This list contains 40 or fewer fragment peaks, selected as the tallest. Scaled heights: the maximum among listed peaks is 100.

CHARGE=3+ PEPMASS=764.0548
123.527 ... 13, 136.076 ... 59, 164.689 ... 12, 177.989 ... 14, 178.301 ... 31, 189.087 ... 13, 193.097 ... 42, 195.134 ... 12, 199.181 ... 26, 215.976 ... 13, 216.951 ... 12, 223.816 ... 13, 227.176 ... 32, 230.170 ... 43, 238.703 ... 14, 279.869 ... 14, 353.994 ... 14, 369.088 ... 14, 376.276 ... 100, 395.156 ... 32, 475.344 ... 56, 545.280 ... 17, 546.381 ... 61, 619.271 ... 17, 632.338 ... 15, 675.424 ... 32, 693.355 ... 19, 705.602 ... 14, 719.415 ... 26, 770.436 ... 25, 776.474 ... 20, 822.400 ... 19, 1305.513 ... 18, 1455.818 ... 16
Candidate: LLEAHEEQNSEAYTEAVK[+229.1629], 0.90
Mods: a TMT 6/10/11-plex tag on K18
Molecular formula: C96[13C]4H157N24[15N]O36
Monoisotopic mass: 2289.1328 Da
Precursor error: +4.3 ppm
Explained intensity: 53%
From protein: Beta-soluble NSF attachment protein (Napb, P28663)
Taxon: Mus musculus
Neutral mass: 2289.143 Da
Stretches of unproven order: E3-E6, Q8-Y13
Explained peaks: 136.076: Y immonium, 199.181: a(2)+, 227.176: b(2)+, 230.170: intact tag, 376.276: y(1)+, 475.344: y(2)+, 546.381: y(3)+, 675.424: y(4)+, 693.355: b(6)+, 776.474: y(5)+, 822.400: b(7)+

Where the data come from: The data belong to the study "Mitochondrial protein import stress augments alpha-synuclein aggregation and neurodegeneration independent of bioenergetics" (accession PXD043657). Organism: Mus musculus. Experimental condition: material: spinal cord, Triton X-100 insoluble fraction; extract: 0.5% Triton X-100 insoluble fraction. Digestion of the proteins employed trypsin. Spectrometer: Orbitrap Fusion Lumos.